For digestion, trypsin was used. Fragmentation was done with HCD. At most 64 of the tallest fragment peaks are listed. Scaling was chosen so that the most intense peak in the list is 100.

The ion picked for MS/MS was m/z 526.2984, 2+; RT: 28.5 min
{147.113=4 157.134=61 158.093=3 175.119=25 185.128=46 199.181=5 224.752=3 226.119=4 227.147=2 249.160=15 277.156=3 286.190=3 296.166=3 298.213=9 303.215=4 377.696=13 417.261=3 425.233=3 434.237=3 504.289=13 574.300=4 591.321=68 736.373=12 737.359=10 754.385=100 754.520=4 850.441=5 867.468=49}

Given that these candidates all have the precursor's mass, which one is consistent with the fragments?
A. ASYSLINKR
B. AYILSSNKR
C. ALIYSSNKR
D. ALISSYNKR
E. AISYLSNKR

C = ALIYSSNKR. Matched b and y ions per candidate: 3 for A, 6 for B, 12 for C, 9 for D and 7 for E.

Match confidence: 99%
Labelled peaks: y6 (754.385), y5 (591.321), a2 (157.134), y7 (867.468), b2 (185.128), y1 (175.119), int IY-CO (249.160), y4 (504.289), y6(2+) (377.696), y6-H2O (736.373), y6-NH3 (737.359), b3 (298.213), y7-NH3 (850.441), y2 (303.215), y5-NH3 (574.300), int IY (277.156), y5(2+) (296.166), y7-H2O(2+) (425.233), y3 (417.261), y7(2+) (434.237), y2-NH3 (286.190), y1-NH3 (158.093)